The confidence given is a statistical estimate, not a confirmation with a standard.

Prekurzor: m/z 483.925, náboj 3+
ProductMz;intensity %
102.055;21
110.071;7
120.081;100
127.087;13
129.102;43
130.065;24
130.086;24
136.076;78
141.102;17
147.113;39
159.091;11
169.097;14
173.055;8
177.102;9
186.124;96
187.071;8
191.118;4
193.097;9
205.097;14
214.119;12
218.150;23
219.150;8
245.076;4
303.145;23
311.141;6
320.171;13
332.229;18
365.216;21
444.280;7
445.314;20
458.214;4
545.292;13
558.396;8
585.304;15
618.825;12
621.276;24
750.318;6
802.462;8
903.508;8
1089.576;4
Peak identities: 147.113 y1, 332.229 y3, 445.314 y4, 558.396 y5, 802.462 y7, 903.508 y8, 1089.576 y10, 545.292 y10++, 618.825 y11++, 214.119 b2, 129.102 y1-H2O, 130.086 y1-NH3, 186.124 a2, 177.102 int FG-CO, 187.071 int GE, 205.097 int FG, 245.076 int DE, 102.055 immonium E, 120.081 immonium F
Match: NVFGETDEIIGKK (confidence 0.99)
Modified residues: none
Matched intensity: 58%
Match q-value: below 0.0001
Protein: Triosephosphate isomerase (TRIADDRAFT_38509, B3SCI7)
Location: 100-112
Residues whose order the peaks leave open: N1-V2, G4-E5, D7-E8, G11-K12

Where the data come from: The sample comes from Trichoplax sp. H2. Conditions of this sample: material: whole animals. Protein digestion was performed with trypsin. The measurements used Q Exactive as the mass spectrometer and HCD for fragmentation.